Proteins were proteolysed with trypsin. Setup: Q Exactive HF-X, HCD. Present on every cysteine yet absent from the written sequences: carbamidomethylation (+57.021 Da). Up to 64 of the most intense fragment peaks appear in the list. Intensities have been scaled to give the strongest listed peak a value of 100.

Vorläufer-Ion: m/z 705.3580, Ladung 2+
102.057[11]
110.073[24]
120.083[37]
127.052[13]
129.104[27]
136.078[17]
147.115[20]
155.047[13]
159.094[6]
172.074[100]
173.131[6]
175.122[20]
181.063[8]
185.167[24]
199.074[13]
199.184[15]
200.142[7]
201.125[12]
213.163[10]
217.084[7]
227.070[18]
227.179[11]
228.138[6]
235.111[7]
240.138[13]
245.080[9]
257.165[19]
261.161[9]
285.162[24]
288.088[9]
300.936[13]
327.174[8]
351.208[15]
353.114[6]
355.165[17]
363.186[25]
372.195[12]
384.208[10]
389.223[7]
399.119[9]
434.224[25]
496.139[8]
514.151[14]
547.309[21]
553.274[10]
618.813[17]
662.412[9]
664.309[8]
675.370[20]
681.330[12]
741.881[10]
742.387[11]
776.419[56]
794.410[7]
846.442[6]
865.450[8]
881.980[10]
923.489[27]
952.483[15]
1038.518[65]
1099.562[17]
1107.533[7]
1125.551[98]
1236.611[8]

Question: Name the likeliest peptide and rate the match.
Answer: GNISN[Deamidated]FTQLAGMR
How sure: very high, 99%

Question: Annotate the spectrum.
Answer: 120.083 = imm. F, 155.047 = b2-17, 172.074 = b2, 173.131 = int(IS-28), 175.122 = y1, 200.142 = int(NI-28), 201.125 = int(IS), 228.138 = int(NI), 257.165 = a3, 285.162 = b3, 355.165 = b4-17, 363.186 = y3, 372.195 = b4, 434.224 = y4, 547.309 = y5, 675.370 = y6, 776.419 = y7, 923.489 = y8, 1038.518 = y9, 1107.533 = y10-18, 1125.551 = y10

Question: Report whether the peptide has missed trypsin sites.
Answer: Zero missed sites.